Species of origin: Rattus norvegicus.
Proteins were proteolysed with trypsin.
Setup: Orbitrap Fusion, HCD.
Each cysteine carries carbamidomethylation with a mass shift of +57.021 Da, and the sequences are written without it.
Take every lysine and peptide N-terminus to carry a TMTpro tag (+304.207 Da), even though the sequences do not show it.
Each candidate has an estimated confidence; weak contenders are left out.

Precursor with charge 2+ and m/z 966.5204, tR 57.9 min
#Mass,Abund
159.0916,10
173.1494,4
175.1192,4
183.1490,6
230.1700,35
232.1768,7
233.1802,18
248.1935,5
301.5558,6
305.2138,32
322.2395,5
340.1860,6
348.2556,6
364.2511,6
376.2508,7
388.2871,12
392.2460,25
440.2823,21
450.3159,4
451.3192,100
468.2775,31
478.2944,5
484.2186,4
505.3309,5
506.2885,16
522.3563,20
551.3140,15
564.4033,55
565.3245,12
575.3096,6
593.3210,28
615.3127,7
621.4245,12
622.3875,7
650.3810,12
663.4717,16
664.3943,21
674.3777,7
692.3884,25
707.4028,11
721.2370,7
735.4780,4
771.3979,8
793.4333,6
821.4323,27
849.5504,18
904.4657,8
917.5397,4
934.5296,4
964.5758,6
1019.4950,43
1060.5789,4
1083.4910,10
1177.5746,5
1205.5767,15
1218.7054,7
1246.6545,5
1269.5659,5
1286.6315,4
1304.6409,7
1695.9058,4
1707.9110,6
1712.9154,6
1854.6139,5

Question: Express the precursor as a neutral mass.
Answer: The expression (m/z − 1.00728) × 2 evaluates to 1931.026 Da.

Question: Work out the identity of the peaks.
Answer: 451.3192 y1 | 564.4033 y2 | 663.4717 y3 | 849.5504 y4 | 964.5758 y5 | 392.2460 b1 | 506.2885 b2 | 593.3210 b3 | 692.3884 b4 | 821.4323 b5 | 1083.4910 b7 | 1269.5659 b8 | 575.3096 b3-H2O | 674.3777 b4-H2O | 904.4657 b6-CH4SO | 1019.4950 b7-CH4SO | 1205.5767 b8-CH4SO | 1304.6409 b9-CH4SO | 364.2511 a1 | 478.2944 a2 | 565.3245 a3 | 664.3943 a4 | 793.4333 a5 | 159.0916 imm W | 305.2138 tag ion

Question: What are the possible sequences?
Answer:
1. SNSVEM[+15.9949]DWVLK, probability 99%

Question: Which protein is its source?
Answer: Heterogeneous nuclear ribonucleoprotein H2 (Hnrnph2, Q6AY09), residues 88 to 98.